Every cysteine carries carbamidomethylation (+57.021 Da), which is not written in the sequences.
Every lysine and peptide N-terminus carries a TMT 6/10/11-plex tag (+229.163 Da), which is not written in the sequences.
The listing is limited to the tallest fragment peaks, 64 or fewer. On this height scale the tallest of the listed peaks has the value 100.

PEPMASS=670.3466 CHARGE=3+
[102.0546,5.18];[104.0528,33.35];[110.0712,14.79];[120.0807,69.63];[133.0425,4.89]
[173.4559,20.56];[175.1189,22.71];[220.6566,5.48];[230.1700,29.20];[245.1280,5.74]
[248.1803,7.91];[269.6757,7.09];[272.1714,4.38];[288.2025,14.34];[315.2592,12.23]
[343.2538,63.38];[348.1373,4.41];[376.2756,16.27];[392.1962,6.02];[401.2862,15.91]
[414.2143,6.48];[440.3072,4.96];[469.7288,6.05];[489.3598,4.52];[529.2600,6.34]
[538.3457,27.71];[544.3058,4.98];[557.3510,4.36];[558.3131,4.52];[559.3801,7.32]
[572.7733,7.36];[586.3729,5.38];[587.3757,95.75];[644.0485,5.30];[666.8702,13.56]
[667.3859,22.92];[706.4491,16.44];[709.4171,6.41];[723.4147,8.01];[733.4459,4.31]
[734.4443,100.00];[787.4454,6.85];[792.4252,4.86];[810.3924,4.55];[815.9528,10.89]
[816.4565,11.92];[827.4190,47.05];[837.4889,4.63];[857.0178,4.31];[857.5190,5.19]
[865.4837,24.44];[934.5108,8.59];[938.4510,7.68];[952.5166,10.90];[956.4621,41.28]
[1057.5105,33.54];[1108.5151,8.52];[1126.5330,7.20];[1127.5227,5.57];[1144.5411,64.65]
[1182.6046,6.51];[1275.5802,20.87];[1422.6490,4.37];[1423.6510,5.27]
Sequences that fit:
1) IPFFMSTECEHLIR | 99%
Mods: only the fixed ones; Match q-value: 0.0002; Source protein: Serine/threonine-protein kinase SIK3 (SIK3, Q9Y2K2); Location: 282-295; Neutral mass: 2008.018 Da
Interpreted peaks: 102.0546 -> immonium E; 104.0528 -> immonium M; 110.0712 -> immonium H; 120.0807 -> immonium F; 133.0425 -> immonium C(cam); 175.1189 -> y_1; 230.1700 -> intact tag; 245.1280 -> int PF; 269.6757 -> y_4++; 288.2025 -> y_2; 315.2592 -> a_1; 343.2538 -> b_1; 392.1962 -> int PFF; 401.2862 -> y_3; 414.2143 -> y_6++; 440.3072 -> b_2; 469.7288 -> y_7-H2O++; 529.2600 -> y_8++; 538.3457 -> y_4; 559.3801 -> a_3; 572.7733 -> y_9++; 587.3757 -> b_3; 667.3859 -> y_5; 706.4491 -> a_4; 734.4443 -> b_4; 810.3924 -> y_6-NH3; 827.4190 -> y_6; 837.4889 -> a_5; 865.4837 -> b_5; 934.5108 -> b_6-H2O; 938.4510 -> y_7-H2O; 952.5166 -> b_6; 956.4621 -> y_7; 1057.5105 -> y_8; 1126.5330 -> y_9-H2O; 1127.5227 -> y_9-NH3; 1144.5411 -> y_9; 1182.6046 -> b_8; 1275.5802 -> y_10; 1422.6490 -> y_11; 1423.6510 -> y_11 13C

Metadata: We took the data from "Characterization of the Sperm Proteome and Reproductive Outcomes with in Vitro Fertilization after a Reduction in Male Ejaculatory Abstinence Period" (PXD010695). This one is from Homo sapiens. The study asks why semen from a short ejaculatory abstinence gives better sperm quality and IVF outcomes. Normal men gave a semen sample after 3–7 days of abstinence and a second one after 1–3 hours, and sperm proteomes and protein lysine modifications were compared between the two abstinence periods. Conditions of this sample: material: sperm from semen; clinical group: normal. Proteolytic enzyme: trypsin. Measured on Orbitrap Fusion (HCD).